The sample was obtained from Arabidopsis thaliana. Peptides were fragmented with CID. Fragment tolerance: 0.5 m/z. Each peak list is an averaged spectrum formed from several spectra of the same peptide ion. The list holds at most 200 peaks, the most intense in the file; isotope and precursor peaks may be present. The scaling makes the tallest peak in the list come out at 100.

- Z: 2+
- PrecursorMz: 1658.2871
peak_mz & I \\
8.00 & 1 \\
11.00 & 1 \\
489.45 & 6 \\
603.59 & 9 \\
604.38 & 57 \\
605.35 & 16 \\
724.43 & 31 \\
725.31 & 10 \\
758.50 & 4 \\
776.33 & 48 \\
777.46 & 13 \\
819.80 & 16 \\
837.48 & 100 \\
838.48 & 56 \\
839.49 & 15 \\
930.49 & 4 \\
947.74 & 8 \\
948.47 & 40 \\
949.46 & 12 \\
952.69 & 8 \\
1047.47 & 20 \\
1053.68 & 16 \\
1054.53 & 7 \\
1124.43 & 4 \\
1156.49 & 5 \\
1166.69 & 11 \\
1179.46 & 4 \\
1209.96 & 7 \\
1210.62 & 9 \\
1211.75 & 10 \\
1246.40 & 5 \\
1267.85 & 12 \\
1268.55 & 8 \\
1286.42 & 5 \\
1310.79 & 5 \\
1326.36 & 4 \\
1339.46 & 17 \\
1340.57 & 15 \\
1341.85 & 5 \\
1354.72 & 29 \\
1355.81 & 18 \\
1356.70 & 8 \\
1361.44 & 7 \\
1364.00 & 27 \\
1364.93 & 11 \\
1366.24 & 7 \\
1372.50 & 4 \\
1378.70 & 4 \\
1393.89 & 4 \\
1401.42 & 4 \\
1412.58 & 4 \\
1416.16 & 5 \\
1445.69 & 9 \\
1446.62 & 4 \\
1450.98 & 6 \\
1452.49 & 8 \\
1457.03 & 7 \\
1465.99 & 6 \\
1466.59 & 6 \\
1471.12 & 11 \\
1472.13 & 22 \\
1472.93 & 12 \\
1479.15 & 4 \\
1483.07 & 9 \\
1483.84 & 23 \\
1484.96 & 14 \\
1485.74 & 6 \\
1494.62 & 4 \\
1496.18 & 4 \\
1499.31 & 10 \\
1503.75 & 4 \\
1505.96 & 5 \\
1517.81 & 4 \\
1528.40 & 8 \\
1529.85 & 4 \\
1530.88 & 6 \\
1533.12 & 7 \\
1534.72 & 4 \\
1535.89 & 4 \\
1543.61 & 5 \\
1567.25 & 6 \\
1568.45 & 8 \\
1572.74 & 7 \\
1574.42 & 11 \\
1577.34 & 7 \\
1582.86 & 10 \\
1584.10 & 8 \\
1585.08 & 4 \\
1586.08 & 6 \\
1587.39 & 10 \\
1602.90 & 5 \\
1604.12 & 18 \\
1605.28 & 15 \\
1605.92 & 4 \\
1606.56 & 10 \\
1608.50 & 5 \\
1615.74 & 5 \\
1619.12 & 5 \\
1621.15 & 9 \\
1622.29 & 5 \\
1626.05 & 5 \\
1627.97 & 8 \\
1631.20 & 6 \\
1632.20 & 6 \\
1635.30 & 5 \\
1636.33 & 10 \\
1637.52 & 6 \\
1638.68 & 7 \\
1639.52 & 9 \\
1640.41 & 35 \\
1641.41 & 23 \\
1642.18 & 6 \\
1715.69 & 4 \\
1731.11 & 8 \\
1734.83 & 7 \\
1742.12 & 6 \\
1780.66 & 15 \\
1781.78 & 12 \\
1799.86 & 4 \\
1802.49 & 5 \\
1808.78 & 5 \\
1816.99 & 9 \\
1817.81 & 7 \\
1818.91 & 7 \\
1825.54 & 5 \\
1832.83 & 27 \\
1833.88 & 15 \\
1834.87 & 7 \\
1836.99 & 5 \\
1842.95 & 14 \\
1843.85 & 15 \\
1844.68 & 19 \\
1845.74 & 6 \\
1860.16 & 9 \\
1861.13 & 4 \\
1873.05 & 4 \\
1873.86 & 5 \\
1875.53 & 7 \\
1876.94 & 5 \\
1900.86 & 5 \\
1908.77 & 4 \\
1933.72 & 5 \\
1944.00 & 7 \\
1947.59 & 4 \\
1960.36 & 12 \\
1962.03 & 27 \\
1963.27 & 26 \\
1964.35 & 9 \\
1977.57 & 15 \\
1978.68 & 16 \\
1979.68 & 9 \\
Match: (itraq8)-ALDGDGDVYEC(cam)SFVESTLTDLPFFASR 0.99
PTMs: an iTRAQ 8-plex tag on the N-terminus and carbamidomethylation on C11 | Chemical formula: C140[13C]7H219N34[15N]O50S | Theoretical neutral mass: 3314.5596 Da | Backbone bonds with an ion: 16 of 26
Fragment ions:
mz,ion
724.43,y6
837.48,y7
952.69,y8
1166.69,y10
1267.85,y11
1354.72,y12
1483.84,y13
1582.86,y14
1816.99,y16
489.45,b2
604.38,b3
776.33,b5
948.47,b7
1047.47,b8
1210.62,b9
1339.46,b10
1832.83,b14
1962.03,b15
1799.86,y16-NH3
758.50,b5-H2O
930.49,b7-H2O
1715.69,b13-H2O
1944.00,b15-H2O
1053.68,y9 or y18(2+)
605.35,b3 isotope
725.31,y6 isotope
777.46,b5 isotope
838.48,y7 isotope
949.46,b7 isotope
1340.57,b10 isotope
1355.81,y12 isotope
1484.96,y13 isotope
1817.81,y16 isotope
1833.88,b14 isotope